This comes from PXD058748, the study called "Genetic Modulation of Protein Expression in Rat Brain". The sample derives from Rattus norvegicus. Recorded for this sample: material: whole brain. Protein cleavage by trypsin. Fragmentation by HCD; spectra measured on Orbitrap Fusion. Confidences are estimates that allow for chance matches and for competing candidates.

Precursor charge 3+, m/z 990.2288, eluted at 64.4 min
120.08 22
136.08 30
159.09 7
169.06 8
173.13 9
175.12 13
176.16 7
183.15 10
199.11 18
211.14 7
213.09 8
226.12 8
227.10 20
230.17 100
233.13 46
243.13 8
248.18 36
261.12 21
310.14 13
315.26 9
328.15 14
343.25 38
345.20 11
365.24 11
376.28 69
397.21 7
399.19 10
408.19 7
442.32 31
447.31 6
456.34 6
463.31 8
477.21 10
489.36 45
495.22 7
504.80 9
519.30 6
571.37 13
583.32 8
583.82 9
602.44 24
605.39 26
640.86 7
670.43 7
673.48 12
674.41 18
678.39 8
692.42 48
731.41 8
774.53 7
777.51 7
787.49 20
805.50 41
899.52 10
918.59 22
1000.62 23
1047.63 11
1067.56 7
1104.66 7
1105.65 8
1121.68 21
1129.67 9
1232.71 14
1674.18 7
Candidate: [+229.1629]-LVYSILEGQPYFSIEPETAIIK[+229.1629], 99%
Modified residues: a TMT 6/10/11-plex tag on the N-terminus and a TMT 6/10/11-plex tag on K22 | Elemental formula: C135[13C]8H224N26[15N]2O39 | Theoretical neutral mass: 2967.6615 Da | Error: +1.0 ppm | Explained intensity: 74% | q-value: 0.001 | From protein: Cadherin-8 (Cdh8, O54800) | Neutral mass: 2967.665 Da
Matched peaks: 376.28 y1, 489.36 y2, 602.44 y3, 673.48 y4, 774.53 y5, 1000.62 y7, 1129.67 y8, 343.25 b1, 442.32 b2, 605.39 b3, 692.42 b4, 805.50 b5, 918.59 b6, 1047.63 b7, 1104.66 b8, 1232.71 b9, 674.41 b4-18, 787.49 b5-18, 315.26 a1, 777.51 a5, 199.11 internal EP-28, 226.12 internal QP, 227.10 internal EP, 233.13 internal PY-28, 243.13 internal LE, 261.12 internal PY, 310.14 internal PET-18, 328.15 internal PET, 399.19 internal PETA, 408.19 internal PYF, 495.22 internal PYFS, 120.08 immonium F, 136.08 immonium Y, 230.17 cleaved tag, 1105.65 b8 M+1